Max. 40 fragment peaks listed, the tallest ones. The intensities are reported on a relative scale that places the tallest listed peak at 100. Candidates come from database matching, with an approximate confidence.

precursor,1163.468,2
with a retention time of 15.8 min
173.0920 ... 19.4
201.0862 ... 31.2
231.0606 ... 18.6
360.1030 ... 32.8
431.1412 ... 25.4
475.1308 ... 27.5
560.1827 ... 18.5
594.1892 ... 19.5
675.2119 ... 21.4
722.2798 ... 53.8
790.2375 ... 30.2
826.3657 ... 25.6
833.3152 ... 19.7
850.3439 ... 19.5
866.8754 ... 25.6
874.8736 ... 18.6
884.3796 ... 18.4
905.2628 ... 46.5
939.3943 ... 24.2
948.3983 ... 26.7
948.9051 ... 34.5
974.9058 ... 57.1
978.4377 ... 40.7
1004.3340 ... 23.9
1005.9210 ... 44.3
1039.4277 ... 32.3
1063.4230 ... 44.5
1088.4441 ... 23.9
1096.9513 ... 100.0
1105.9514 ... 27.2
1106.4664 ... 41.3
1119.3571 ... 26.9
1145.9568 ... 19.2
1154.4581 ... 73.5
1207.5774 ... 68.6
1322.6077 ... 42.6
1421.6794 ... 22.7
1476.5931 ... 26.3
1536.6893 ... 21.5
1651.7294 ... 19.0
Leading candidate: AEDDEDDDVDTKKQKTDEDD
Conf.: 99%
Formula: C90H140N24O48 | Calculated mass: 2324.9252 Da | From protein: Prothymosin alpha (PTMA, P06454) | Measured neutral mass: 2324.921 Da
Labelled peaks: 173.0920 (a2) | 201.0862 (b2) | 231.0606 (y2-H2O) | 360.1030 (y3-H2O) | 431.1412 (b4) | 475.1308 (y4-H2O) | 560.1827 (b5) | 594.1892 (y5) | 675.2119 (b6) | 722.2798 (y6) | 790.2375 (b7) | 826.3657 (y14²⁺) | 833.3152 (y7-NH3) | 850.3439 (y7) | 866.8754 (b15²⁺) | 874.8736 (y15-H2O²⁺) | 905.2628 (b8) | 939.3943 (y16-H2O²⁺) | 948.3983 (y16²⁺) | 948.9051 (y16²⁺ iso1) | 974.9058 (b17²⁺) | 978.4377 (y8) | 1004.3340 (b9) | 1005.9210 (y17²⁺) | 1039.4277 (b18²⁺) | 1063.4230 (y18²⁺) | 1088.4441 (b19-NH3²⁺) | 1096.9513 (b19²⁺) | 1119.3571 (b10) | 1154.4581 (precursor-H2O²⁺) | 1207.5774 (y10) | 1322.6077 (y11) | 1421.6794 (y12) | 1476.5931 (b13) | 1536.6893 (y13) | 1651.7294 (y14)

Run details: The specimen is from Homo sapiens. Experimental condition: material: cell lysate; method: SILAC, Q Exactive; silac pair: MCF-10A vs MCF-7. Ion dissociation was performed by HCD.